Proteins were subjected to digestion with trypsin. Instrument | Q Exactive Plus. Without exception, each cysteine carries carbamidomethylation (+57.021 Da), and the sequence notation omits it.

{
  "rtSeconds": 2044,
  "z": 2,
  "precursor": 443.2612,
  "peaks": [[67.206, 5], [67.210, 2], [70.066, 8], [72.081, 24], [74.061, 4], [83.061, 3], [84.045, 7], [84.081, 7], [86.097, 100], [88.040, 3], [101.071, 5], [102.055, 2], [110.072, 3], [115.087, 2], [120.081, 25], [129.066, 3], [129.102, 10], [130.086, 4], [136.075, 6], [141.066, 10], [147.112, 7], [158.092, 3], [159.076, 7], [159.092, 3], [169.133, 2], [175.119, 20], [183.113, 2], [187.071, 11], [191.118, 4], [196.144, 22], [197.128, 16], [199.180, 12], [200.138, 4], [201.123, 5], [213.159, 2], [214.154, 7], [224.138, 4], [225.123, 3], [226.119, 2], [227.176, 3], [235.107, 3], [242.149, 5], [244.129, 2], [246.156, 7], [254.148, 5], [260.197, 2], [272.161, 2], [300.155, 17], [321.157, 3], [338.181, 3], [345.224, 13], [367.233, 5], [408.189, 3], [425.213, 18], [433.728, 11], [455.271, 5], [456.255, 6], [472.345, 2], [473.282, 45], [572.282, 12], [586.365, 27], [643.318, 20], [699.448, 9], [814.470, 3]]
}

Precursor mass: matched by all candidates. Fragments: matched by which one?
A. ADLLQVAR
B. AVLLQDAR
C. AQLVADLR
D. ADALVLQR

Answer: A
Matched ions (b and y): 9 for A, 3 for B, 2 for C and 4 for D.

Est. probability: 0.99
Interpreted peaks: y1 (175.12) | y2 (246.16) | y3 (345.22) | y4 (473.28) | y5 (586.37) | y6 (699.45) | y7 (814.47) | b2 (187.07) | b3 (300.16) | y1-NH3 (158.09) | y4-H2O (455.27) | y4-NH3 (456.26) | a2 (159.08) | a3 (272.16) | internal LL-CO (199.18) | internal LQ-CO (214.15) | internal LL (227.18) | internal LQ (242.15) | imm. V (72.08) | imm. Q-NH3 (84.05) | imm. L/I (86.10) | imm. D (88.04) | imm. Q (101.07)